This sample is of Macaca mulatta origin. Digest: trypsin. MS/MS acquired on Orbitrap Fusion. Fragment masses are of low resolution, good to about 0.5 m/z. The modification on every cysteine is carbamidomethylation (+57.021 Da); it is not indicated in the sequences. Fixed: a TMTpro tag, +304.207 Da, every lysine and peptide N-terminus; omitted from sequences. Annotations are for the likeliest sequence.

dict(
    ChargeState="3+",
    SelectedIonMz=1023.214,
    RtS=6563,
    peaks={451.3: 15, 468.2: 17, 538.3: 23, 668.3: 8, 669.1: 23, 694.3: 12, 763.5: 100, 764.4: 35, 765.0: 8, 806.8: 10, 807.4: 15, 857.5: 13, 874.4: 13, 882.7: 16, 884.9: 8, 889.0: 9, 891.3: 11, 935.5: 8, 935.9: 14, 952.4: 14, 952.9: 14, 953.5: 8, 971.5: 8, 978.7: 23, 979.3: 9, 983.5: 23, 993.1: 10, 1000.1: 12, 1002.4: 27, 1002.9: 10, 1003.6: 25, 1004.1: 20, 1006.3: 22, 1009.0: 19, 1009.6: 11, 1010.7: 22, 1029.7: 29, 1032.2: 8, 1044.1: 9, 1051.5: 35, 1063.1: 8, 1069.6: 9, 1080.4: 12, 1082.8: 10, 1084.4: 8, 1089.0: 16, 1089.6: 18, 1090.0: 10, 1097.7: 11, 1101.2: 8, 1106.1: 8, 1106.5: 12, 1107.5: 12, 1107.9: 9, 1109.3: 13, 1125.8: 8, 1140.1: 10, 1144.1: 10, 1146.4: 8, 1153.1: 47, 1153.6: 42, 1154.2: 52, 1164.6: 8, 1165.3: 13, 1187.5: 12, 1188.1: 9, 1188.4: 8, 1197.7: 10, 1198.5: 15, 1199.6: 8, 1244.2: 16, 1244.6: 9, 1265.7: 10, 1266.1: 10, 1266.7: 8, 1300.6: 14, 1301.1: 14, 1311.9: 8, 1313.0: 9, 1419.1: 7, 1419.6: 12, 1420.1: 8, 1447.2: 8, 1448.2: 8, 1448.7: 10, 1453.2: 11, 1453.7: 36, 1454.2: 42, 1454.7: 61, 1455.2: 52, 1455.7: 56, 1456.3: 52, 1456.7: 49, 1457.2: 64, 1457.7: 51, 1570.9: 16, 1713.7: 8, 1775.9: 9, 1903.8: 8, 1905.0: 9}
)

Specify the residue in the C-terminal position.
Lysine, written K.

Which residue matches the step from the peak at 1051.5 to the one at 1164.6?
The spacing comes out at 113.1. That corresponds to leucine or isoleucine (L/I), residue mass 113.1.

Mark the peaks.
y1 +K 451.3
y2 +S 538.3
y4 +PQ 763.5
y5 +Q 891.3
y6 +C 1051.5
y7 +L 1164.6
y11 1713.7
y12²⁺ +R 935.9
y15²⁺ +LVE 1106.5
y16²⁺ +Y 1187.5
y17²⁺ +L 1244.2
b1 +Y 468.2
b3 +IL 694.3
b6 +YLV 1069.6
b7 +E 1198.5
b10²⁺ +REE 807.4
b11 +Y 1775.9
b12 +Q 1903.8
b12²⁺ 952.9
b13²⁺ +L 1009.0
b14²⁺ +C 1089.6
b15²⁺ +Q 1153.1
b17²⁺ +PQ 1266.1
y5-NH3 874.4
b15-H2O²⁺ 1144.1
b4 or y11²⁺ 857.5
y13²⁺ or b13-H2O²⁺ 1000.1
y4+i 764.4
b7+i 1199.6

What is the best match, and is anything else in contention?
YILYLVEREEYQLCQPQSK
Confidence: 99%

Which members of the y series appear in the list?
y1, y2, y4, y5, y6, y7, y11, y12, y15, y16 and y17.

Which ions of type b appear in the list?
b1, b3, b6, b7, b10, b11, b12, b13, b14, b15 and b17.

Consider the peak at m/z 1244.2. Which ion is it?
It is y17²⁺ at m/z 1244.2: the last 17 residues (LYLVEREEYQLCQPQSK), charge 2+.

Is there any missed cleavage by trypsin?
Number missed: 1, directly after R8.